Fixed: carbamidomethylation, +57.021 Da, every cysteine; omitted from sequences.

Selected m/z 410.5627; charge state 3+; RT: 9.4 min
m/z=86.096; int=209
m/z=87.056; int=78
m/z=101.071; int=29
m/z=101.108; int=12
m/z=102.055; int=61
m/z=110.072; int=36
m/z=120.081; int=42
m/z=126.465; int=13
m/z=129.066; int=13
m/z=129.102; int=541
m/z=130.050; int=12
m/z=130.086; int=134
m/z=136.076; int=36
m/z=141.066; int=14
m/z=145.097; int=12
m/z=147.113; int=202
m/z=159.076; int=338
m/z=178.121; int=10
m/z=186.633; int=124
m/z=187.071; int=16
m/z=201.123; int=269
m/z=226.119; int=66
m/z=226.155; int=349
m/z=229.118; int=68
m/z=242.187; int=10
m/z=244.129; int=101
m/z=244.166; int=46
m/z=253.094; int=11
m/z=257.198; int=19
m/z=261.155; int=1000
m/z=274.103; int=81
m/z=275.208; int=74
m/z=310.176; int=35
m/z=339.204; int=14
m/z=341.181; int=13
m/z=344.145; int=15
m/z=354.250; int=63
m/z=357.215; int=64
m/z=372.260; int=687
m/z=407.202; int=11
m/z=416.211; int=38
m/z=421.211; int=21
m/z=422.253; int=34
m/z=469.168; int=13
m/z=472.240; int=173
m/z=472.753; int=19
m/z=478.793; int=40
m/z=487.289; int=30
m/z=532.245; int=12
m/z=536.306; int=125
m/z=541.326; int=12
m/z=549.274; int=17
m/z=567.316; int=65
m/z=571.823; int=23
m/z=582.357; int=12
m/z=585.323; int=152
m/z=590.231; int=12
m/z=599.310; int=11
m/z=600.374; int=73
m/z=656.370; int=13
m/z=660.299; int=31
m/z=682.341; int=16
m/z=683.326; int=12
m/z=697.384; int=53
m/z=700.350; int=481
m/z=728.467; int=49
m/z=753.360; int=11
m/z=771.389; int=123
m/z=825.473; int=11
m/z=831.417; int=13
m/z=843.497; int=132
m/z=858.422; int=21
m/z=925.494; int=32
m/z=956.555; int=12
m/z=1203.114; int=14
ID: SADIDKLDPKK - 99%
Theoretical neutral mass: 1228.6663 Da; Cleavages seen: 10 of 10; Neutral mass: 1228.666 Da; Residues whose order the peaks leave open: none
Peak labels: 147.113 -> y1, 275.208 -> y2, 372.260 -> y3, 186.633 -> y3^2, 487.289 -> y4, 600.374 -> y5, 728.467 -> y6, 843.497 -> y7, 422.253 -> y7^2, 478.793 -> y8^2, 536.306 -> y9^2, 571.823 -> y10^2, 159.076 -> b2, 274.103 -> b3, 858.422 -> b8, 129.102 -> y1-H2O, 130.086 -> y1-NH3, 257.198 -> y2-H2O, 354.250 -> y3-H2O, 178.121 -> y3-NH3^2, 582.357 -> y5-H2O, 141.066 -> b2-H2O, 341.181 -> int. DPK, 344.145 -> int. DID, 357.215 -> int. IDK, 472.240 -> int. DIDK, 86.096 -> Imm-L/I, 101.108 -> Imm-K

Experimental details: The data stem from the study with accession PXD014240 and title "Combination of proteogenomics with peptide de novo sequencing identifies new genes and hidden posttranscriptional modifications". Material from Sordaria macrospora was analysed. The enzyme used for digestion was trypsin.